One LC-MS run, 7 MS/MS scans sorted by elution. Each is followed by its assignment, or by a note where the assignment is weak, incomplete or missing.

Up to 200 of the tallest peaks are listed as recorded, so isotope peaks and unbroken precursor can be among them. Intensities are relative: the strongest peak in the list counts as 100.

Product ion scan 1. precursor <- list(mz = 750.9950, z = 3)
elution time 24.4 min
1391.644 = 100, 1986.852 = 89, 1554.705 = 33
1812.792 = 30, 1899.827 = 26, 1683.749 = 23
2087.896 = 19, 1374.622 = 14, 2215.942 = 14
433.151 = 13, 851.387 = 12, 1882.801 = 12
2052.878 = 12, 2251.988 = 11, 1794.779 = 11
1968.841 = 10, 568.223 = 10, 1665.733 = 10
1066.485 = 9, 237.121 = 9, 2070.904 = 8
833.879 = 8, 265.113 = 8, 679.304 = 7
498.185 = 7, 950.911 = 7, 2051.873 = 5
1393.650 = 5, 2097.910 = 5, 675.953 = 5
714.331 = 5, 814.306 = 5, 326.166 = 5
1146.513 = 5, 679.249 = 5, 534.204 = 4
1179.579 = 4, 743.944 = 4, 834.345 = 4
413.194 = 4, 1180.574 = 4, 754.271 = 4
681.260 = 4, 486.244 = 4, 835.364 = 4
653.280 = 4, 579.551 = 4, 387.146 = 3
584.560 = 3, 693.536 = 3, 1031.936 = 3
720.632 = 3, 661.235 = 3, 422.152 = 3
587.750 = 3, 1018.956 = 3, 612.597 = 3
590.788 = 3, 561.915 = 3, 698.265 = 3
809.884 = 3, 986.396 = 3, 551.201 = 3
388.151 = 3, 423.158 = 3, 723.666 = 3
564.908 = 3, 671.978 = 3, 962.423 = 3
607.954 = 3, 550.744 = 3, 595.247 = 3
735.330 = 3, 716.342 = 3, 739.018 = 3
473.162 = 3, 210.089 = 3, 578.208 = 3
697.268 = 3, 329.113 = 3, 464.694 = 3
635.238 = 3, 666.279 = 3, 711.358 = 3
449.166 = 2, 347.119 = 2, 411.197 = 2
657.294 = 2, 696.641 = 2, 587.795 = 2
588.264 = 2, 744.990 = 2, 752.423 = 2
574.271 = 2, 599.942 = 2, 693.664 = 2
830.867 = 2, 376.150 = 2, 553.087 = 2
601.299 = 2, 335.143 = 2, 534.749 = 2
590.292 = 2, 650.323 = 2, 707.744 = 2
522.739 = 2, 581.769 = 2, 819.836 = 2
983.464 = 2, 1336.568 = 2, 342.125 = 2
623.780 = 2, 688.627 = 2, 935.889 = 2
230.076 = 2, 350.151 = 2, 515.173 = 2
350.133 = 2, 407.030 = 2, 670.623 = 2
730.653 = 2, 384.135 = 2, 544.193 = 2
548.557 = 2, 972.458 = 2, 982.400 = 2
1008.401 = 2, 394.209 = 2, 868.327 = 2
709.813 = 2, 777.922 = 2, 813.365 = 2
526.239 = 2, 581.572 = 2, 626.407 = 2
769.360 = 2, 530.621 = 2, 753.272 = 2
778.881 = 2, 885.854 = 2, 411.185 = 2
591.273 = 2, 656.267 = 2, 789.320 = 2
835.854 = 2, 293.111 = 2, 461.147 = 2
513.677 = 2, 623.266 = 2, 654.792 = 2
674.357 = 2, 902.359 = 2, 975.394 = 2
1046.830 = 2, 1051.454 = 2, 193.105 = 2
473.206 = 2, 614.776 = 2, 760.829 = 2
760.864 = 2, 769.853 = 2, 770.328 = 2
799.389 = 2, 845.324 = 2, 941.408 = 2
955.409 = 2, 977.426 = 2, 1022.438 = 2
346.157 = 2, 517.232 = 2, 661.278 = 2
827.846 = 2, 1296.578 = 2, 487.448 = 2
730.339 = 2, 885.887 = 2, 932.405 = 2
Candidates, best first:
- YTSSEEYPDLSQHNNHMAK, very high
Modified residues: none
Calculated mass: 2249.9648 Da
Ion assignments: 486.24 [y_4+] | 714.33 [y_6+] | 851.39 [y_7+] | 1066.49 [y_9+] | 1179.58 [y_10+] | 590.29 [y_10++] | 1391.64 [y_12+] | 1554.71 [y_13+] | 1683.75 [y_14+] | 1812.79 [y_15+] | 1899.83 [y_16+] | 1986.85 [y_17+] | 2087.90 [y_18+] | 696.64 [y_18+++] | 265.11 [b_2+] | 568.22 [b_5+] | 697.27 [b_6+] | 962.42 [y_8-NH3+] | 581.77 [y_10-NH3++] | 1374.62 [y_12-NH3+] | 1665.73 [y_14-H2O+] | 833.88 [y_14-NH3++] | 1794.78 [y_15-H2O+] | 1882.80 [y_16-NH3+] | 941.41 [y_16-H2O++] | 1968.84 [y_17-H2O+] | 2070.90 [y_18-NH3+] | 679.25 [b_6-H2O+] | 1008.40 [b_17-H2O++] | 237.12 [a_2+] | 744.99 [prec-H2O+++] | 293.11 [EY internal] | 376.15 [YPD internal] | 422.15 [EEY internal] | 590.79 [y_10++ isotope] | 1180.57 [y_10+ isotope]

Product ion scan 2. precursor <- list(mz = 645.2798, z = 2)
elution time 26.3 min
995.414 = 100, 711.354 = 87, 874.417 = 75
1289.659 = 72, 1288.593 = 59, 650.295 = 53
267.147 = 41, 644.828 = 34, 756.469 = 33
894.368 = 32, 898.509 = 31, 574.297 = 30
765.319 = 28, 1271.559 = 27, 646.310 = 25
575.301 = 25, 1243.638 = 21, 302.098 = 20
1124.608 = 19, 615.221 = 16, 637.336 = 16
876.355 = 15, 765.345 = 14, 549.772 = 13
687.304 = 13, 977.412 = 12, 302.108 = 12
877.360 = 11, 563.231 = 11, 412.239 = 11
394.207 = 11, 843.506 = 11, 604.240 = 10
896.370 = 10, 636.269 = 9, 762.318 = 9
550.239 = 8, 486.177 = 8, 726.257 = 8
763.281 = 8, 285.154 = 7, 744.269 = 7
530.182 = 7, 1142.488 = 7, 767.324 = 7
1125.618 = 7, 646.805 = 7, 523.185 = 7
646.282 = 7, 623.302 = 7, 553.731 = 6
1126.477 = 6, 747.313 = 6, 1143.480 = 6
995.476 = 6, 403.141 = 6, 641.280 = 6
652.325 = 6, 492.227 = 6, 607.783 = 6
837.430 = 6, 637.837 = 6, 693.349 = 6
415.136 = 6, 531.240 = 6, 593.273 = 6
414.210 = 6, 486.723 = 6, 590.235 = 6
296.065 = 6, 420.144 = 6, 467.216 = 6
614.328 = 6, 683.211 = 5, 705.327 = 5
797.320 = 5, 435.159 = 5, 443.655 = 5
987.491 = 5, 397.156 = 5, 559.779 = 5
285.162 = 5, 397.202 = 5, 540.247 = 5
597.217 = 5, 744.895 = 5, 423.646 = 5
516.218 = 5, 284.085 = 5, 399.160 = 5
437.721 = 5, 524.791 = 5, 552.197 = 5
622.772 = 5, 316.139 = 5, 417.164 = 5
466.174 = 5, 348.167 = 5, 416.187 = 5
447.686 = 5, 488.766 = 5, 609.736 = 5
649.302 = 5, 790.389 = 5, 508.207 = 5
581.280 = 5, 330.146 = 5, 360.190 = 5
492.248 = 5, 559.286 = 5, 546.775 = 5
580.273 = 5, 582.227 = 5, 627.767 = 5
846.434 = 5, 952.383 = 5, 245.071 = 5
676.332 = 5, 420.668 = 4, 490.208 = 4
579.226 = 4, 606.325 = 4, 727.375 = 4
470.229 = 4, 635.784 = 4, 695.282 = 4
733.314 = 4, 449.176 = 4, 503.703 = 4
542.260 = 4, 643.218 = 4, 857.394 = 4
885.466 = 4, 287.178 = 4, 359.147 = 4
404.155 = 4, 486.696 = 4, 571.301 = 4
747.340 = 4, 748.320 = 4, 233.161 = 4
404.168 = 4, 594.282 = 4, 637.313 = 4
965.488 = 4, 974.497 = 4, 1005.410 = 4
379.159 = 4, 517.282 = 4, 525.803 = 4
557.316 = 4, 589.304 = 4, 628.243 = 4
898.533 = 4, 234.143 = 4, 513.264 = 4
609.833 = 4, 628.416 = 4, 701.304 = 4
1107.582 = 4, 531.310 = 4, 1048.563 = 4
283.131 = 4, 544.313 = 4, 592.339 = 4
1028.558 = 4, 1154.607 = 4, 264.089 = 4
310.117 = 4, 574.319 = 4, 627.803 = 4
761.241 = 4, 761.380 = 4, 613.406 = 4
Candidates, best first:
- FFTEDGTEESK, very high
Modified residues: none
Calculated mass: 1288.5459 Da
Ion assignments: 234.14 [y_2+] | 492.23 [y_4+] | 593.27 [y_5+] | 650.30 [y_6+] | 765.32 [y_7+] | 894.37 [y_8+] | 447.69 [y_8++] | 995.41 [y_9+] | 1142.49 [y_10+] | 747.31 [y_7-H2O+] | 876.36 [y_8-H2O+] | 977.41 [y_9-H2O+] | 563.23 [y_10-NH3++] | 267.15 [a_2+] | 636.27 [prec-H2O++] | 284.09 [EDG-H2O internal] | 302.10 [EDG internal] | 403.14 [TEDG internal] | 594.28 [y_5+ isotope] | 748.32 [y_7-H2O+ isotope] | 877.36 [y_8-H2O+ isotope]

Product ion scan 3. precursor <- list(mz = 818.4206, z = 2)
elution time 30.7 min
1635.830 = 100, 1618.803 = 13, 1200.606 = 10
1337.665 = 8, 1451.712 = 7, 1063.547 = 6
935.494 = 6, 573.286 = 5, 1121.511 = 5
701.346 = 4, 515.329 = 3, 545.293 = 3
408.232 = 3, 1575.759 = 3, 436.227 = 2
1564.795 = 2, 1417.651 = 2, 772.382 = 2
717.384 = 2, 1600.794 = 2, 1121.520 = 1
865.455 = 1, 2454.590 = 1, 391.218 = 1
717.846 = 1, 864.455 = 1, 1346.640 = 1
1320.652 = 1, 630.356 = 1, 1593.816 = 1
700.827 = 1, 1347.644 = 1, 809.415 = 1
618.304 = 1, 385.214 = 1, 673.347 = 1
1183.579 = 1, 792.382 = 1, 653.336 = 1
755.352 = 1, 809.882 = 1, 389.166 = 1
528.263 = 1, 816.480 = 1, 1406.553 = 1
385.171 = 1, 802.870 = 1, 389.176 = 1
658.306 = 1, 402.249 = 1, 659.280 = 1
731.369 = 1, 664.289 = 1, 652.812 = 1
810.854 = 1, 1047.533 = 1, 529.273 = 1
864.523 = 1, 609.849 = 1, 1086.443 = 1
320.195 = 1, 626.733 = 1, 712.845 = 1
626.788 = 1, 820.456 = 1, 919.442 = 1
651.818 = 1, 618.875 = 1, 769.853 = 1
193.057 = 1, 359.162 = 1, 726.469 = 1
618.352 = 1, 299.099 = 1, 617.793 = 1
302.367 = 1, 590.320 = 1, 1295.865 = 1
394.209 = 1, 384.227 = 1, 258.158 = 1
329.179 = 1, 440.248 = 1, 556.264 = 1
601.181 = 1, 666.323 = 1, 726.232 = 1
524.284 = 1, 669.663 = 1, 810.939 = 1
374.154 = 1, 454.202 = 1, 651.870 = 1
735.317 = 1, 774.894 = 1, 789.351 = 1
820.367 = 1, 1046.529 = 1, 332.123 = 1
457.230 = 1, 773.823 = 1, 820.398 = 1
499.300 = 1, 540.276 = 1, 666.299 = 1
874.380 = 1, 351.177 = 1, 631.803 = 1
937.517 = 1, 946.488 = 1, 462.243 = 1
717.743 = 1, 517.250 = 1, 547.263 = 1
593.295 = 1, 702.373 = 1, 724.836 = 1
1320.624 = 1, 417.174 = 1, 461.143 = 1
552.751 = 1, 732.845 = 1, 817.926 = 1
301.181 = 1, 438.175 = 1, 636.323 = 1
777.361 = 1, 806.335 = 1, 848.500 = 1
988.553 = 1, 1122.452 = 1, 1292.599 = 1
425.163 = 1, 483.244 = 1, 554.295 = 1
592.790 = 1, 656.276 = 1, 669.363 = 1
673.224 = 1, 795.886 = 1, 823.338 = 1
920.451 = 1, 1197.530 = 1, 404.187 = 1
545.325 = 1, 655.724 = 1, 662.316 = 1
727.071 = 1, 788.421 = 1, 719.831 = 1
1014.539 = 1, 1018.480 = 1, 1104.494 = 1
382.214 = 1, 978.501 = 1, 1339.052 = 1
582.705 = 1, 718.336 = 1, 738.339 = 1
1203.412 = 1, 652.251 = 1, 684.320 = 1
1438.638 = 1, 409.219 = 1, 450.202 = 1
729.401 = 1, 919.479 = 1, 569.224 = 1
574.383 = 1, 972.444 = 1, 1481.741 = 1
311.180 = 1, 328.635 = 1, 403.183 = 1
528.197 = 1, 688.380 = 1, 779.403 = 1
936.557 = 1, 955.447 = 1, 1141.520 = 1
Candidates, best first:
- ALNHHQAFSDIINR, very high
Modified residues: none
Calculated mass: 1634.8277 Da
Ion assignments: 402.25 [y_3+] | 515.33 [y_4+] | 630.36 [y_5+] | 717.38 [y_6+] | 864.46 [y_7+] | 935.49 [y_8+] | 1063.55 [y_9+] | 1200.61 [y_10+] | 1337.67 [y_11+] | 1451.71 [y_12+] | 1564.80 [y_13+] | 436.23 [b_4+] | 573.29 [b_5+] | 701.35 [b_6+] | 772.38 [b_7+] | 919.44 [b_8+] | 1121.51 [b_10+] | 617.79 [b_11++] | 731.37 [b_13++] | 385.21 [y_3-NH3+] | 1046.53 [y_9-NH3+] | 1183.58 [y_10-NH3+] | 1320.65 [y_11-NH3+] | 717.85 [y_12-NH3++] | 556.26 [b_5-NH3+] | 684.32 [b_6-NH3+] | 755.35 [b_7-NH3+] | 1104.49 [b_10-NH3+] | 552.75 [b_10-NH3++] | 408.23 [a_4+] | 545.29 [a_5+] | 673.35 [a_6+] | 809.42 [prec-H2O++] | 1635.83 [prec+] | 389.17 [NHH internal] | 403.18 [HHQ internal] | 920.45 [b_8+ isotope]

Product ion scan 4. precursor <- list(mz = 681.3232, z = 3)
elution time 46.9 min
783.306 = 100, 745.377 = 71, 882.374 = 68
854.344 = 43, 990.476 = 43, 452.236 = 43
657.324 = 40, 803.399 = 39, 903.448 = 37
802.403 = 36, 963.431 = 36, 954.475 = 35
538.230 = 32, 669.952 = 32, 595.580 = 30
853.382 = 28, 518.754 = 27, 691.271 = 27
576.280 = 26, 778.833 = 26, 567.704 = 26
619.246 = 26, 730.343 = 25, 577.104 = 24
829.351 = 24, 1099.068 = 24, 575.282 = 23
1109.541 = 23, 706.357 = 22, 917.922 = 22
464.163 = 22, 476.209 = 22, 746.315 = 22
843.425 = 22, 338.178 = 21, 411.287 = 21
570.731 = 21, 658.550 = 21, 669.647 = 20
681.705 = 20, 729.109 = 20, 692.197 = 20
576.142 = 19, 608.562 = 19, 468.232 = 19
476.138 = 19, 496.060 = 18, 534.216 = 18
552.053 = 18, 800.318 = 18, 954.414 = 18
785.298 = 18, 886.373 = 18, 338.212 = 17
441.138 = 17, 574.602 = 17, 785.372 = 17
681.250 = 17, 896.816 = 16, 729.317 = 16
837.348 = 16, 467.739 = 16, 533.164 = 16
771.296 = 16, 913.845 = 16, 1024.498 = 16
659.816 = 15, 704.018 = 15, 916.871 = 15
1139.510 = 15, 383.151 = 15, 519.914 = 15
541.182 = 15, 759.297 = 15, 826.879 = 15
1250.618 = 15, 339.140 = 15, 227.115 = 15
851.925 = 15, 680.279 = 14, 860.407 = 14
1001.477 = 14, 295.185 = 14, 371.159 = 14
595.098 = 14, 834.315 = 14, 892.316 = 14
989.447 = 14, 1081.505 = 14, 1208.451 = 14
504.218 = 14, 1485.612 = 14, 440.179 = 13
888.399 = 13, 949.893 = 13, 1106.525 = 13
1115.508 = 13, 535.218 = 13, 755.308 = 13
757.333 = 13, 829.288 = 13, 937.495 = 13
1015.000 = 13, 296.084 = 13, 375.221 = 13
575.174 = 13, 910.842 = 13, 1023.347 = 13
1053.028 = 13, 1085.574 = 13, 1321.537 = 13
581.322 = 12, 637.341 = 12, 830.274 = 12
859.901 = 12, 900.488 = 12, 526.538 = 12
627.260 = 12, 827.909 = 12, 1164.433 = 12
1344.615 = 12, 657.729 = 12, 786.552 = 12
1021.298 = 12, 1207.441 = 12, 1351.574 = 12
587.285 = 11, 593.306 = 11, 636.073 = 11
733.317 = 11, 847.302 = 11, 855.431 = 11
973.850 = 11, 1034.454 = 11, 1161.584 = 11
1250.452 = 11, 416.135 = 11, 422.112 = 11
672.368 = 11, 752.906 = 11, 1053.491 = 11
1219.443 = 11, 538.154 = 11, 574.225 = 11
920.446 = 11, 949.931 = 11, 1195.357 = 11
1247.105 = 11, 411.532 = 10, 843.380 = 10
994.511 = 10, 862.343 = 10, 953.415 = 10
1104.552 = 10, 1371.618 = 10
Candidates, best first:
- ELHC(+57.02)GDAVAVSTGGLVEDGR, high
Modified residues: carbamidomethylation on C4
Calculated mass: 2040.9535 Da
Ion assignments: 476.21 [y_4+] | 575.28 [y_5+] | 745.38 [y_7+] | 802.40 [y_8+] | 903.45 [y_9+] | 452.24 [y_9++] | 990.48 [y_10+] | 783.31 [b_7+] | 882.37 [b_8+] | 953.42 [b_9+] | 1139.51 [b_11+] | 785.37 [y_8-NH3+] | 383.15 [b_7-H2O++] | 1034.45 [b_10-H2O+] | 755.31 [a_7+]

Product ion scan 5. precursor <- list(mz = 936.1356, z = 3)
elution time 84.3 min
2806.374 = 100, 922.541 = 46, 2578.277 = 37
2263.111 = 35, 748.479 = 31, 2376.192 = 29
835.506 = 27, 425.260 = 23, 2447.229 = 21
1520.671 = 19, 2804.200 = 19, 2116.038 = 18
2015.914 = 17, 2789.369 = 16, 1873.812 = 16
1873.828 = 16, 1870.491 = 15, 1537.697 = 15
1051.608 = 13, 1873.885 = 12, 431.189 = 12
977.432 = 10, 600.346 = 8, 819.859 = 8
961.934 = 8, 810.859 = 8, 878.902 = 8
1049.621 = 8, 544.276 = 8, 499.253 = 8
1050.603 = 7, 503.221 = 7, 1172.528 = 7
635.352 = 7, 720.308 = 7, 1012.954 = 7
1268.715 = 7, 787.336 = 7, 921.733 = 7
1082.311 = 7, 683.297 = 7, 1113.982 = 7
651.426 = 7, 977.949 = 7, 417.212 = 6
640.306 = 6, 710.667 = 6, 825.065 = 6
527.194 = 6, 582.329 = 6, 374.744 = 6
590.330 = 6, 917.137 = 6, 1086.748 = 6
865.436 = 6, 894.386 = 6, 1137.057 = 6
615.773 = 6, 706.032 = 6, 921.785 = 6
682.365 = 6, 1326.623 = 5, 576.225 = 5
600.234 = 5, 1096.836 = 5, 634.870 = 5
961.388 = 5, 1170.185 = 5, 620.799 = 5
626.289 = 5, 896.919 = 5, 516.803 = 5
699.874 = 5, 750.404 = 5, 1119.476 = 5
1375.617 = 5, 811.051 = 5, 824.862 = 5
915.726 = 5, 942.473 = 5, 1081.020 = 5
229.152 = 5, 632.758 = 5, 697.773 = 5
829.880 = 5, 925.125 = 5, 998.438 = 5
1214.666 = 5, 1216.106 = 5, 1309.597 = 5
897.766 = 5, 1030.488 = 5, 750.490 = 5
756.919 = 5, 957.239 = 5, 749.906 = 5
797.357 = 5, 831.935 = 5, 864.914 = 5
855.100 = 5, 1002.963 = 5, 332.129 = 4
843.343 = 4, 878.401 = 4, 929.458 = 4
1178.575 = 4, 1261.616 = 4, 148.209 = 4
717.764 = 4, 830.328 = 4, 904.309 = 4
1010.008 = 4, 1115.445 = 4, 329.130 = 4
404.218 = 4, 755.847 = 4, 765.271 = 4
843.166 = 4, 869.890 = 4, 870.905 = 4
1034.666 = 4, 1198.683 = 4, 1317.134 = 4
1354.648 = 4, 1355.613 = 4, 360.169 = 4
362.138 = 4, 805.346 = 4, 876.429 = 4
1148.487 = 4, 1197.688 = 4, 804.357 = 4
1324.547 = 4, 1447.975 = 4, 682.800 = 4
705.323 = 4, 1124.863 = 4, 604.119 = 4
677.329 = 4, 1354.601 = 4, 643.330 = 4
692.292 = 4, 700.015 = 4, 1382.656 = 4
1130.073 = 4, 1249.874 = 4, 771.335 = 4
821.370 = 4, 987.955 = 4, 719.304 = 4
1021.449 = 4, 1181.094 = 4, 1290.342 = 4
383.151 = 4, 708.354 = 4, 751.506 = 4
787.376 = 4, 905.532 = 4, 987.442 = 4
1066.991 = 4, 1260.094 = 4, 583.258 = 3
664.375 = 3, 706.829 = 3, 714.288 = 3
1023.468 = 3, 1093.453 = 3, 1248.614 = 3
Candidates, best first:
- VEMALFTDHTYTEAFQSSPLIHLR, very high
Modified residues: none
Calculated mass: 2805.3796 Da
Ion assignments: 425.26 [y_3+] | 651.43 [y_5+] | 748.48 [y_6+] | 374.74 [y_6++] | 835.51 [y_7+] | 922.54 [y_8+] | 1050.60 [y_9+] | 1197.69 [y_10+] | 1268.72 [y_11+] | 634.87 [y_11++] | 749.91 [y_13++] | 2116.04 [y_18+] | 2263.11 [y_19+] | 2376.19 [y_20+] | 2447.23 [y_21+] | 2578.28 [y_22+] | 431.19 [b_4+] | 544.28 [b_5+] | 705.32 [b_12++] | 805.35 [b_14++] | 878.90 [b_15++] | 1260.09 [b_22++] | 905.53 [y_8-NH3+] | 516.80 [y_9-H2O++] | 590.33 [y_10-H2O++] | 1520.67 [b_13-H2O+] | 869.89 [b_15-H2O++] | 977.43 [b_17-H2O++] | 1021.45 [b_18-NH3++] | 2806.37 [prec+] | 332.13 [EMA internal] | 503.22 [HTYT internal] | 750.40 [y_13++ isotope] | 1198.68 [y_10+ isotope]

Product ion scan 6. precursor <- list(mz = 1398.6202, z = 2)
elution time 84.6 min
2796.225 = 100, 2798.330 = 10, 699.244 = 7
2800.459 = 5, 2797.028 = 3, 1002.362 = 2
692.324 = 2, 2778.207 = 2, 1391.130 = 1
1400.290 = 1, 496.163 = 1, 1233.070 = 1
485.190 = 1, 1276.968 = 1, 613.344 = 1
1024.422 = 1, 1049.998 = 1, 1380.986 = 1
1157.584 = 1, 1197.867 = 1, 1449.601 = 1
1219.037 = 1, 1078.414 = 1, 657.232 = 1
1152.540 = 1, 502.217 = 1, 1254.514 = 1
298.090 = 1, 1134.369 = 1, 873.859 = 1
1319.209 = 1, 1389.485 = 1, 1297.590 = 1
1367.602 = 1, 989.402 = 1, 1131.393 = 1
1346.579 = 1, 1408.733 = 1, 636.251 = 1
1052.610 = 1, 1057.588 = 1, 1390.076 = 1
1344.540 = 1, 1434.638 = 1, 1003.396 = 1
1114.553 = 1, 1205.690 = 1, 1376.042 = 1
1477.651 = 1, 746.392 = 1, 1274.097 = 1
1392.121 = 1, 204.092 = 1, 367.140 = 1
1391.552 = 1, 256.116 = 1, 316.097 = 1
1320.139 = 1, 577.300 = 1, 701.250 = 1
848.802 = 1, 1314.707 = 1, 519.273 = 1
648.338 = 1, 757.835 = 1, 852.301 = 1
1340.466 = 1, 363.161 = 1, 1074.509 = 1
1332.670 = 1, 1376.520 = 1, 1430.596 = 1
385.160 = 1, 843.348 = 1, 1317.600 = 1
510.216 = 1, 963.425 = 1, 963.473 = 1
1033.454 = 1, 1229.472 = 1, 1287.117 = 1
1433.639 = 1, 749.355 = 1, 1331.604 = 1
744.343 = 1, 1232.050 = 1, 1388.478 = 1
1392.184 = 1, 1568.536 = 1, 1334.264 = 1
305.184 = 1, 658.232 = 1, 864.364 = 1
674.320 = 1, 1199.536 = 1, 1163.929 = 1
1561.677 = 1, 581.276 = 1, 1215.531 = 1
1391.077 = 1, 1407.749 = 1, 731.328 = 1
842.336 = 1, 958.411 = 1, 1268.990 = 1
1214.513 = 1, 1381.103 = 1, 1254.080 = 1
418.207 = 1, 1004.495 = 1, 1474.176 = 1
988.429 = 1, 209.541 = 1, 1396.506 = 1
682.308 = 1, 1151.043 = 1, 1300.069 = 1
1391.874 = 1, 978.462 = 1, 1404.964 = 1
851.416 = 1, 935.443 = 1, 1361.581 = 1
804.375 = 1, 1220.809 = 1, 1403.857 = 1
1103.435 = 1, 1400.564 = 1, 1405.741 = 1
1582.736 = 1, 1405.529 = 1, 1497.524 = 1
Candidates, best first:
- AQYITDGDVC(+57.02)IQAFLVC(+57.02)C(+57.02)TEM(+15.99)ASK, low
Ion assignments: 305.18 [y_3+] | 682.31 [y_6+] | 842.34 [y_7+] | 1002.36 [y_8+] | 1214.51 [y_10+] | 1361.58 [y_11+] | 363.16 [b_3+] | 577.30 [b_5+] | 692.32 [b_6+] | 749.36 [b_7+] | 864.36 [b_8+] | 963.43 [b_9+] | 1582.74 [b_14+] | 1297.59 [y_11-CH4SO+] | 1344.54 [y_11-NH3+] | 958.41 [y_16-NH3++] | 674.32 [b_6-H2O+] | 731.33 [b_7-H2O+] | 1346.58 [b_12-H2O+] | 935.44 [a_9+] | 2796.23 [prec+]

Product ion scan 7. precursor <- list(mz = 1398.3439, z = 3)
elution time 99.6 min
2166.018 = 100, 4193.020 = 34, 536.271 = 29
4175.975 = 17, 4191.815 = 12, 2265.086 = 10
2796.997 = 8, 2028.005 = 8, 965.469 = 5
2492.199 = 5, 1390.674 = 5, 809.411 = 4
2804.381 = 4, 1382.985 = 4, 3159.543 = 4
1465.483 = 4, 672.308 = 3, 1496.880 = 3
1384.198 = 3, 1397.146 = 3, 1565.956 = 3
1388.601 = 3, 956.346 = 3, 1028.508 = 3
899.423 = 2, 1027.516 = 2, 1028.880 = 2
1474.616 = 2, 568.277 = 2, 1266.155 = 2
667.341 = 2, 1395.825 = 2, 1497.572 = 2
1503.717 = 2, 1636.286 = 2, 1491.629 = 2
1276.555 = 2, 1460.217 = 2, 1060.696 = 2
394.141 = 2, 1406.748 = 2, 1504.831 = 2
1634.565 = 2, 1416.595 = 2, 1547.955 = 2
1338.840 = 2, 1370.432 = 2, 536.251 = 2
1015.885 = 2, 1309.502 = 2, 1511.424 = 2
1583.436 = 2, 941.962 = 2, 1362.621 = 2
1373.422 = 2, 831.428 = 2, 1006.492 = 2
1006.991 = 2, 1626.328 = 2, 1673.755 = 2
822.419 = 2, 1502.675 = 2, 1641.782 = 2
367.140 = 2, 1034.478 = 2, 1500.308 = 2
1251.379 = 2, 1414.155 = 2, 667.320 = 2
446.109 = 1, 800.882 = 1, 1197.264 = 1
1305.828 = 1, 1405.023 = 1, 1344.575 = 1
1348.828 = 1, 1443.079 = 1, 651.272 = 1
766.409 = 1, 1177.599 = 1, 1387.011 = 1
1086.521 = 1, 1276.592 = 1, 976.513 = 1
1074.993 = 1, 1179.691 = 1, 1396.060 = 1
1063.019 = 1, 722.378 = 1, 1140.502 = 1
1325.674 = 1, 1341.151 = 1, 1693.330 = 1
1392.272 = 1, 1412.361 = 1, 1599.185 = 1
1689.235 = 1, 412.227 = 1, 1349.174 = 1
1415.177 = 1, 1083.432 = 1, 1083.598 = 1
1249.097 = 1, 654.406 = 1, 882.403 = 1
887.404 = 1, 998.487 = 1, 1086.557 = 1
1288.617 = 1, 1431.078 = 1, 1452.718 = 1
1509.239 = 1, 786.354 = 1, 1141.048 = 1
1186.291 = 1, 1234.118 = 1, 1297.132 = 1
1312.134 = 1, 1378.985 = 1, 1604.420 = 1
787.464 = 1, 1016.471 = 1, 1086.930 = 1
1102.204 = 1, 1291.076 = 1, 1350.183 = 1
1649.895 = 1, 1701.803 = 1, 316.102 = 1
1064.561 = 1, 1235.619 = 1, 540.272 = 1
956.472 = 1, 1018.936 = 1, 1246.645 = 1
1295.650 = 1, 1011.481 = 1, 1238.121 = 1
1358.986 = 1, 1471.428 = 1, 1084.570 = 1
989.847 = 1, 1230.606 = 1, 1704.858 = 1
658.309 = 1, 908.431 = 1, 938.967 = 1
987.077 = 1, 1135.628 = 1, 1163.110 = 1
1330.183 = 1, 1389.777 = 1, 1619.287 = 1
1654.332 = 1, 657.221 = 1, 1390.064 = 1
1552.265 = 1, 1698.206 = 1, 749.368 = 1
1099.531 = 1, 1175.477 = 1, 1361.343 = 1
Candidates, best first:
- DLQESVNTFGANNPLTNLVPNLNEVDLDEAFSSVPYEK, high
Modified residues: none
Calculated mass: 4192.0124 Da
Ion assignments: 536.27 [y_4+] | 722.38 [y_6+] | 809.41 [y_7+] | 956.47 [y_8+] | 1027.52 [y_9+] | 2166.02 [y_19+] | 2265.09 [y_20+] | 2492.20 [y_22+] | 1297.13 [y_23++] | 3159.54 [y_29+] | 672.31 [b_6+] | 786.35 [b_7+] | 887.40 [b_8+] | 1034.48 [b_9+] | 1276.59 [b_12+] | 1701.80 [b_16+] | 2028.01 [b_19+] | 1074.99 [y_19-NH3++] | 1238.12 [y_22-NH3++] | 1288.62 [y_23-NH3++] | 1016.47 [b_9-H2O+] | 4193.02 [prec+] | 667.34 [PNLNEV internal]

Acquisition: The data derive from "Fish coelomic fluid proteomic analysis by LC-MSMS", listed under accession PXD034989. Proteins were subjected to digestion with trypsin. Analysis was carried out on timsTOF Pro.